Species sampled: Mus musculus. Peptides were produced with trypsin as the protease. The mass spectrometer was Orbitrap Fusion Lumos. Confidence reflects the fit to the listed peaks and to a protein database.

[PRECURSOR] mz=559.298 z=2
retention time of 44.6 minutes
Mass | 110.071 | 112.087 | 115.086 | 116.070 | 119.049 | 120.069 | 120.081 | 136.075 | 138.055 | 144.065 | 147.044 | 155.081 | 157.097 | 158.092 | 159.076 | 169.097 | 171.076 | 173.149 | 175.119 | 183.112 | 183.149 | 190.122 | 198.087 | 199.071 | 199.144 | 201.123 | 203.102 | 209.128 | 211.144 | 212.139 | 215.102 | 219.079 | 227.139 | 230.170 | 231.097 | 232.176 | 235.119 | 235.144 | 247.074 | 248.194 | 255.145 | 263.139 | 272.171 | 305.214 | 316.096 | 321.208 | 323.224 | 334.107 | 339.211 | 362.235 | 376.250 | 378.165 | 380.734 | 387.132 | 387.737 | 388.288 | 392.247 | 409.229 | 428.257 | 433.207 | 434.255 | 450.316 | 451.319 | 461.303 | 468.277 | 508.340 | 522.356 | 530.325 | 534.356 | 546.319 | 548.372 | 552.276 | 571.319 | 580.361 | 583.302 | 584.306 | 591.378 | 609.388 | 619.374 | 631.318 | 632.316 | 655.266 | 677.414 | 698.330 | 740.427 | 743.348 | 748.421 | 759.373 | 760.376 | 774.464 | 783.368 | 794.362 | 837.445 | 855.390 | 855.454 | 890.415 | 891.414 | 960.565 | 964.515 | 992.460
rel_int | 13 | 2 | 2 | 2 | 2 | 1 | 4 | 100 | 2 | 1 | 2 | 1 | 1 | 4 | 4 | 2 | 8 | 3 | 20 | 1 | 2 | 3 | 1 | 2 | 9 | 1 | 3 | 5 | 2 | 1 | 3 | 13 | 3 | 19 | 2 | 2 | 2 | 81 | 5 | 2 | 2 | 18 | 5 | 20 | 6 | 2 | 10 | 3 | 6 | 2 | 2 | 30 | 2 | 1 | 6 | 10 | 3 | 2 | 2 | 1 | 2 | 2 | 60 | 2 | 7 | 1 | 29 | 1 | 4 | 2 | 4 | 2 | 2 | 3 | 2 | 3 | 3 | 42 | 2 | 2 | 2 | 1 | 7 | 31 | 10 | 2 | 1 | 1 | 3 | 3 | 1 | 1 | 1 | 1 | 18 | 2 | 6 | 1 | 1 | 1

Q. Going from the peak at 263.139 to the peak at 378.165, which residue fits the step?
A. A difference of 115.026 is observed; it matches aspartate (D), residue mass 115.027.

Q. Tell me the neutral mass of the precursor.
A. 1116.581 Da, i.e. (m/z − 1.00728) × 2.

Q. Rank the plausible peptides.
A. YVDMSAK[TMTpro] (0.95)

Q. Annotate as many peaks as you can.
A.
mz,ion
451.319,y1 +K[TMTpro]
522.356,y2 +A
609.388,y3 +S
740.427,y4 +M
855.454,y5 +D
263.139,b2 +YV
378.165,b3 +D
591.378,y3-H2O
837.445,y5-H2O
235.144,a2
159.076,internal SA
215.102,internal VD
219.079,internal MS
247.074,internal DM
316.096,internal DMS-H2O
334.107,internal DMS
136.075,imm Y
305.214,tag ion

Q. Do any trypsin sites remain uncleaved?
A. No.

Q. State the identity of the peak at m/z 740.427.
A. The ion observed at m/z 740.427 is y4. It represents the last 4 residues (MSAK), charge 1+.

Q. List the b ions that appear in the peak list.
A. b2 and b3.

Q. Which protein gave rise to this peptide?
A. ATP synthase peripheral stalk subunit OSCP, mitochondrial (Atp5po, Q9DB20), residues 193 to 199.